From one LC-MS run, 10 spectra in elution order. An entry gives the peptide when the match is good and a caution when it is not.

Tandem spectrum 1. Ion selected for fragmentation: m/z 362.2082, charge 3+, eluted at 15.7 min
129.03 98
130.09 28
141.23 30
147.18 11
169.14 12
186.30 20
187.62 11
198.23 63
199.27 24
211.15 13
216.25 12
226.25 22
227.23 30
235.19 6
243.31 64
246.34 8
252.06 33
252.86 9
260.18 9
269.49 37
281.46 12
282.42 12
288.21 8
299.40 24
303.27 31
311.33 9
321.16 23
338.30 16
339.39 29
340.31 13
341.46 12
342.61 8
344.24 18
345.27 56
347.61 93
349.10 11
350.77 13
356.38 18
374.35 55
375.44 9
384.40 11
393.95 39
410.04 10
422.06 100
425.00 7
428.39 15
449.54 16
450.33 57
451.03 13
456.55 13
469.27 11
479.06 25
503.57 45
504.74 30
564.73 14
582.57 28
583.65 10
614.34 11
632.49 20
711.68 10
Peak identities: 147.18 y1, 303.27 y2, 374.35 y3, 503.57 y4, 345.27 y5++, 393.95 y6++, 450.33 y7++, 186.30 b2, 299.40 b3, 582.57 b5, 375.44 y3 isotope, 583.65 b5 isotope
Peptide matches:
  GKLPE[Carbamidomethyl]EARK (0.50)
  [Carbamidomethyl]-GKLPEEARK (0.10)
  GK[Carbamidomethyl]LPEEARK (0.05)
Measured neutral mass: 1083.603 Da

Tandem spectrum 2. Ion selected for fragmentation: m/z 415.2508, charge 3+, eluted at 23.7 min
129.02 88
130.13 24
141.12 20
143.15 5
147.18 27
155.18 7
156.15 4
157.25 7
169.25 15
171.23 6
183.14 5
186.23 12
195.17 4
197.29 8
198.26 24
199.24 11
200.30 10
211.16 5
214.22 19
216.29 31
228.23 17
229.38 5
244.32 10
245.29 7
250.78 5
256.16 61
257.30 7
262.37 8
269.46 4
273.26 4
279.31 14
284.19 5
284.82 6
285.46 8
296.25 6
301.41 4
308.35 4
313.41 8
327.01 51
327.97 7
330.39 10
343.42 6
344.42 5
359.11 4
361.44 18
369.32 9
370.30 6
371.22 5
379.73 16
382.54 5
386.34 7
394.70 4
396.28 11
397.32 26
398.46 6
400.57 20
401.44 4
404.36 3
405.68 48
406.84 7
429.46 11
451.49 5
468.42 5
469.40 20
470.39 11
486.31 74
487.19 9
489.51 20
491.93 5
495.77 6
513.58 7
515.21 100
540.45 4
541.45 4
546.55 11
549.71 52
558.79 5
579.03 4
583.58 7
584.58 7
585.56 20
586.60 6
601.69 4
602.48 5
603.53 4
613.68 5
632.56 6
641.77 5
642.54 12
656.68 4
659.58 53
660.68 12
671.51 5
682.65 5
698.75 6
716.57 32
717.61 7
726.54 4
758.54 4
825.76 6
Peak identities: none made
Peptide matches: no reliable match
Measured neutral mass: 1242.731 Da

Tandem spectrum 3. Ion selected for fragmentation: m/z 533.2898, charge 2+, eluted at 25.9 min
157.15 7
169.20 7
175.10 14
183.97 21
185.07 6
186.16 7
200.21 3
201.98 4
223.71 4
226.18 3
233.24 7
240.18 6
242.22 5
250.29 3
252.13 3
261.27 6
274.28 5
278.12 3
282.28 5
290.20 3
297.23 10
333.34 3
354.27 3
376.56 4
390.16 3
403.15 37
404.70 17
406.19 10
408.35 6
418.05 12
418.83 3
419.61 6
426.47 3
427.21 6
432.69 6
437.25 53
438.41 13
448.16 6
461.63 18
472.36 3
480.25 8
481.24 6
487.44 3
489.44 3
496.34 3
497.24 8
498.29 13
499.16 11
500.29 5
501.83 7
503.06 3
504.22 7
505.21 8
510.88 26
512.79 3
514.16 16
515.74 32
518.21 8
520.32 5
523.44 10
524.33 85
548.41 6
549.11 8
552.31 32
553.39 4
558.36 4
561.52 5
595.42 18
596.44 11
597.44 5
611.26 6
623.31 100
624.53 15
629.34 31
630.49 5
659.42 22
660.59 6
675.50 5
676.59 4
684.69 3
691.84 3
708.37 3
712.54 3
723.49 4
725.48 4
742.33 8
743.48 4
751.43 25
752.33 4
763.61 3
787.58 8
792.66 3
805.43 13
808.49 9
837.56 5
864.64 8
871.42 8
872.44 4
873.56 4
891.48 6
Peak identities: 175.10 y1, 274.28 y2, 437.25 y3, 552.31 y4, 623.31 y5, 751.43 y6, 514.16 b5, 629.34 b6, 891.48 b8, 157.15 y1-H2O, 183.97 b2-H2O, 297.23 b3-H2O, 496.34 b5-H2O, 497.24 b5-NH3, 611.26 b6-H2O, 524.33 prec-H2O++, 438.41 y3 isotope, 553.39 y4 isotope, 630.49 b6 isotope, 752.33 y6 isotope
Peptide matches:
  [Carbamidomethyl]-GSLKADYVR (0.65)
  GSLK[Carbamidomethyl]ADYVR (0.05)
Measured neutral mass: 1064.565 Da

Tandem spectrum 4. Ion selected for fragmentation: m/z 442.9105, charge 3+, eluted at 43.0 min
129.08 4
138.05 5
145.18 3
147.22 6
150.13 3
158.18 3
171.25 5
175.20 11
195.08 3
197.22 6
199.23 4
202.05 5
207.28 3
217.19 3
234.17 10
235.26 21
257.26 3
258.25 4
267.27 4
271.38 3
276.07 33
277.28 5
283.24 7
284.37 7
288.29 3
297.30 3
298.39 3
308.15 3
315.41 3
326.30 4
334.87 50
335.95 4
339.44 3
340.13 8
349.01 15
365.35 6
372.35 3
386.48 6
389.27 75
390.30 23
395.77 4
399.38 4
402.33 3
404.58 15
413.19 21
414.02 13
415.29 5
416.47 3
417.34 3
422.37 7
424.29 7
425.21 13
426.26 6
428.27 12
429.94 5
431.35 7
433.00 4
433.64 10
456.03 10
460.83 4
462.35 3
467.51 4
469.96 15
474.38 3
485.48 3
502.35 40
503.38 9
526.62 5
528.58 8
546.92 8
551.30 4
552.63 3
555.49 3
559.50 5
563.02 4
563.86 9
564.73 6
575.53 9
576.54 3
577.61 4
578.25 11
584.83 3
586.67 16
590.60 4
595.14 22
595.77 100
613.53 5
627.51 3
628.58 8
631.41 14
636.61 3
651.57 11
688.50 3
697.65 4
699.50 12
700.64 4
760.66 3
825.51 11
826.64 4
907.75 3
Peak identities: 175.20 y1, 389.27 y3, 502.35 y4, 631.41 y5, 546.92 y8++, 595.77 y9++, 235.26 b2, 349.01 b5++, 825.51 b6, 413.19 b6++, 469.96 b7++, 276.07 y2 or b6+++, 390.30 y3 isotope, 503.38 y4 isotope, 826.64 b6 isotope
Peptide matches:
  HPK[Carbamidomethyl]FEEILTR (0.85)
Modifications: carbamidomethylation on K3 | Calculated monoisotopic mass: 1325.7092 Da | Explained intensity: 44% | From protein: Creatine kinase M-type (Ckm, P07310) | Measured neutral mass: 1325.710 Da | Residues whose order the peaks leave open: K3-E5, L8-T9

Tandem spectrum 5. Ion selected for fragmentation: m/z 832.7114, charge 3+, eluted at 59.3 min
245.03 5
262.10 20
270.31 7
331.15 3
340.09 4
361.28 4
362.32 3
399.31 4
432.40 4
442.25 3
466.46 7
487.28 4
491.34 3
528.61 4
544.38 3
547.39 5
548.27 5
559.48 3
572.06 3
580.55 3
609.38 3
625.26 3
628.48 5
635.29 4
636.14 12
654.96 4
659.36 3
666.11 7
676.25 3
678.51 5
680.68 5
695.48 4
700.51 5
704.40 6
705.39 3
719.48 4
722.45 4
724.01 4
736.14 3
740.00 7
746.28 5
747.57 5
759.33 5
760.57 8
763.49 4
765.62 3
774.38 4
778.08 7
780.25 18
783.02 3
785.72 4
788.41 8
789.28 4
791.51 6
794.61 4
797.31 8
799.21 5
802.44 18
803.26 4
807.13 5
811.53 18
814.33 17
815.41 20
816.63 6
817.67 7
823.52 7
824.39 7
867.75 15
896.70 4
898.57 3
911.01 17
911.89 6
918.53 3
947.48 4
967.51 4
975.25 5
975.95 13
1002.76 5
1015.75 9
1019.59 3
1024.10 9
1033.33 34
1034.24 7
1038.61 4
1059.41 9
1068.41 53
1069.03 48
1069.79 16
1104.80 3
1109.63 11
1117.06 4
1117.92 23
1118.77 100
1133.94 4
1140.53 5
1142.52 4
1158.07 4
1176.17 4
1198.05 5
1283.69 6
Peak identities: 636.14 y5, 867.75 y15++, 911.01 y16++, 975.95 y17++, 1033.33 y18++, 1068.41 y19++, 1117.92 y20++, 1198.05 y21++, 262.10 b2, 361.28 b3, 676.25 b6, 1024.10 y18-H2O++, 1059.41 y19-H2O++
Peptide matches:
  TC[Carbamidomethyl]VADESAANC[Carbamidomethyl]DKSLHTLFGD[Carbamidomethyl]K (0.25)
  TC[Carbamidomethyl]VADESAANC[Carbamidomethyl]DK[Carbamidomethyl]SLHTLFGDK (0.20)
  TC[Carbamidomethyl]VADESAANC[Carbamidomethyl]D[Carbamidomethyl]KSLHTLFGDK (0.20)
Measured neutral mass: 2495.112 Da

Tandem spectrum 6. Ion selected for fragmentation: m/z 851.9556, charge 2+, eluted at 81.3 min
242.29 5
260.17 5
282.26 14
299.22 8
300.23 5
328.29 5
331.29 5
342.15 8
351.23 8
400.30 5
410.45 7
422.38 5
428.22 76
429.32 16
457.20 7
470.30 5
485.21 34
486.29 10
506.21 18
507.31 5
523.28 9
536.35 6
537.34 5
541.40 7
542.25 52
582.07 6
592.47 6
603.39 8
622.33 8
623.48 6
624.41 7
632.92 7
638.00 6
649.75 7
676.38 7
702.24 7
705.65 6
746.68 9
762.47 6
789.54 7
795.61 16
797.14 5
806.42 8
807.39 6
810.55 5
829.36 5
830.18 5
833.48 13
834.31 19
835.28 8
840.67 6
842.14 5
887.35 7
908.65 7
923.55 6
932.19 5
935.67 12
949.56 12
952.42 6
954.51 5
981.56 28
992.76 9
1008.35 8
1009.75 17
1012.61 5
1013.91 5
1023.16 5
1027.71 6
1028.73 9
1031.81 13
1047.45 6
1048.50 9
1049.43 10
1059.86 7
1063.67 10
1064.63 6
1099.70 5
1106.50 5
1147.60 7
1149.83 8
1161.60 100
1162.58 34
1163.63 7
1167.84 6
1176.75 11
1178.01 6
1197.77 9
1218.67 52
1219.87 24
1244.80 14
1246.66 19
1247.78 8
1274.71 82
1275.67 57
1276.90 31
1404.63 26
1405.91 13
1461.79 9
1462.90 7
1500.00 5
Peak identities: none made
Peptide matches: unknown
Measured neutral mass: 1701.897 Da

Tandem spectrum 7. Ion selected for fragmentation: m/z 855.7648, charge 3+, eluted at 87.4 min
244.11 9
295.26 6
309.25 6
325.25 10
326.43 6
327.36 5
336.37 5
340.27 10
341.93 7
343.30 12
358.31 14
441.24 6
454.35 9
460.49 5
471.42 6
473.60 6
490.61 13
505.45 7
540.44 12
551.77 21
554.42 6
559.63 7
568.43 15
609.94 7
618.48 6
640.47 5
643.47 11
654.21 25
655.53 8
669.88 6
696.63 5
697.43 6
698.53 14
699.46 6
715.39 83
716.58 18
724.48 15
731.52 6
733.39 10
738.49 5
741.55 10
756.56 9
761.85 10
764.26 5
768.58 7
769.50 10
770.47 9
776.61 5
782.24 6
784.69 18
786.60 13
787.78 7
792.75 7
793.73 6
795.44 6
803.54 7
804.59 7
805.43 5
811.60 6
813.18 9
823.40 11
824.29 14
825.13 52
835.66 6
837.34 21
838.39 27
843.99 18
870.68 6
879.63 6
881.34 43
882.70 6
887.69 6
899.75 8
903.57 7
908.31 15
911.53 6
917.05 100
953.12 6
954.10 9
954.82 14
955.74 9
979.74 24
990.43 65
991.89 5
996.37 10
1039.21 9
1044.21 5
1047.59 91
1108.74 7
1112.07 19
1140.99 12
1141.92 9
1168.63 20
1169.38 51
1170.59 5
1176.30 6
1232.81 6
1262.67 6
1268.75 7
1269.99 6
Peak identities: 441.24 y3, 540.44 y4, 979.74 y8, 654.21 y11++, 825.13 y14++, 881.34 y15++, 917.05 y16++, 990.43 y17++, 1047.59 y18++, 1112.07 y19++, 1169.38 y20++, 343.30 b3, 733.39 b6, 325.25 b3-H2O, 715.39 b6-H2O, 716.58 b6-H2O isotope
Peptide matches:
  EVNENFAIDLIAQ[Deamidated]QPVNEVEHR (0.30)
  EVNENFAIDLIAQQ[Deamidated]PVNEVEHR (0.25)
  EVNENFAIDLIAQQPVN[Deamidated]EVEHR (0.20)
  EVNENFAIDLIAQQPVNEVEHR at M+1 (0.10)
From protein: NADH dehydrogenase [ubiquinone] iron-sulfur protein 6, mitochondrial (Ndufs6, P52503) | Measured neutral mass: 2564.273 Da

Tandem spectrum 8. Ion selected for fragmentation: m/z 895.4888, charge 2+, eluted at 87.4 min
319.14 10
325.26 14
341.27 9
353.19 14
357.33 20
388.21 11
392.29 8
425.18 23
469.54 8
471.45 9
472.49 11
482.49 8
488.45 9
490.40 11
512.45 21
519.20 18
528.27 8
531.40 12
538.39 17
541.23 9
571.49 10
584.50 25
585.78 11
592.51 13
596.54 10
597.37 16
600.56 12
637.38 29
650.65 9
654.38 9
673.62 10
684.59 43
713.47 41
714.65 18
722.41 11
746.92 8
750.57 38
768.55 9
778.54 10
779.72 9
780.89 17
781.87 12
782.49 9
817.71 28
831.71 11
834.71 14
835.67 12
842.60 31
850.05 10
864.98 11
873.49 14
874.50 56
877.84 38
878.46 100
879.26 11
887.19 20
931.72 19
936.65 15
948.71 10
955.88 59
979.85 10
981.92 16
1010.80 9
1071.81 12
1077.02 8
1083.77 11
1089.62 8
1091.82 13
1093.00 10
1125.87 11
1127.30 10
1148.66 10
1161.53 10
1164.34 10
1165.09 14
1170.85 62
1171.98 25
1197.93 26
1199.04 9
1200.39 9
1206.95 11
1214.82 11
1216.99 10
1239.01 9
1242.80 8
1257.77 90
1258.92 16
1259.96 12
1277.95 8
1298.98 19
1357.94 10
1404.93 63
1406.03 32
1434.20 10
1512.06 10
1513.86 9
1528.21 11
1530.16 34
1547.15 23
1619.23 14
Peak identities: 357.33 y3, 471.45 y4, 584.50 y5, 713.47 y6, 842.60 y7, 955.88 y8, 1083.77 y9, 1170.85 y10, 1257.77 y11, 1404.93 y12, 948.71 b8, 592.51 a5, 714.65 y6 isotope, 1171.98 y10 isotope, 1258.92 y11 isotope, 1406.03 y12 isotope
Peptide matches:
  K[Carbamyl]TLFSSQIEELNLPK (0.35)
  [Carbamyl]-KTLFSSQIEELNLPK (0.25)
Measured neutral mass: 1788.963 Da

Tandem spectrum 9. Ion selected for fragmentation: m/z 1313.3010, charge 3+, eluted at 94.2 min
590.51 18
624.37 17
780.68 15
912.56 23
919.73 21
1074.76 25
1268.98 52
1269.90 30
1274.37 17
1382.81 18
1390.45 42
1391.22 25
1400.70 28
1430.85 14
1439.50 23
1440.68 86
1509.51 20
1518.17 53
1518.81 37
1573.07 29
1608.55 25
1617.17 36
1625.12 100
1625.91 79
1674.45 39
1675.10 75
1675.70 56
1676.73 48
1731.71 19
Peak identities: 912.56 y7, 780.68 y12++, 1390.45 y22++, 1518.17 y25++, 1625.12 y27++, 1675.10 y28++, 1731.71 y29++, 590.51 b5, 1430.85 y23-H2O++, 1573.07 y26-H2O++, 1268.98 y20++ or y10
Peptide matches:
  YAELLVSQGVVN[Deamidated]QPEYEEEISKYDKIC[Carbamidomethyl]EEAFTR (0.20)
  YAELLVSQGVVNQ[Deamidated]PEYEEEISKYDKIC[Carbamidomethyl]EEAFTR (0.05)
  YAELLVSQGVVNQPEYEEEISKYDKIC[Carbamidomethyl]EEAFTR[Deamidated] (0.05)
Measured neutral mass: 3936.881 Da

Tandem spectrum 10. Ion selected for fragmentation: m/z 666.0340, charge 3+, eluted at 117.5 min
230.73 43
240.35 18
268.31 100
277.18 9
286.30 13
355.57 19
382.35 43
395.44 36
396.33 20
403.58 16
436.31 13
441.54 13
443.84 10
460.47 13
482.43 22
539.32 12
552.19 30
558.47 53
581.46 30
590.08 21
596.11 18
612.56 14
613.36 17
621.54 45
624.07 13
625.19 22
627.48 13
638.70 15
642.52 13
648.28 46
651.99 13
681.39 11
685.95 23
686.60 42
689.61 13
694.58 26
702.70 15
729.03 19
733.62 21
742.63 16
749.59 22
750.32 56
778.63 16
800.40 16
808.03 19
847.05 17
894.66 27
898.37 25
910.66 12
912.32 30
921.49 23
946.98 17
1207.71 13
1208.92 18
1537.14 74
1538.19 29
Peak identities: 460.47 y3, 230.73 y3++, 395.44 y6++, 552.19 y9++, 694.58 y11++, 808.03 y13++, 539.32 y13+++, 268.31 b1, 382.35 b2, 894.66 b6, 1207.71 b9, 1537.14 b12, 847.05 b13++, 286.30 y2-H2O, 749.59 y12-H2O++, 702.70 b11-H2O++, 240.35 a1, 581.46 a4, 1538.19 b12 isotope
Peptide matches:
  [Myristoyl]-GNVQERPSETIDRER (0.85)
Modifications: myristoylation on the N-terminus | Calculated monoisotopic mass: 1995.0749 Da | Explained intensity: 42% | From protein: Nucleolar protein 3 (Nol3, Q9D1X0) | Measured neutral mass: 1995.080 Da | Residues whose order the peaks leave open: V3-Q4, E5-R6, P7-E9, T10-D12, E14-R15

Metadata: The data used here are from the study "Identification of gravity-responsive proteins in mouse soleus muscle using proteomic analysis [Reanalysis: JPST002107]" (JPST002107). Species sampled: Mus musculus. Digestion enzyme: trypsin. Measurements were performed with LTQ Orbitrap Elite as the instrument. Fragments were measured at unit resolution, so match them within 0.5 m/z.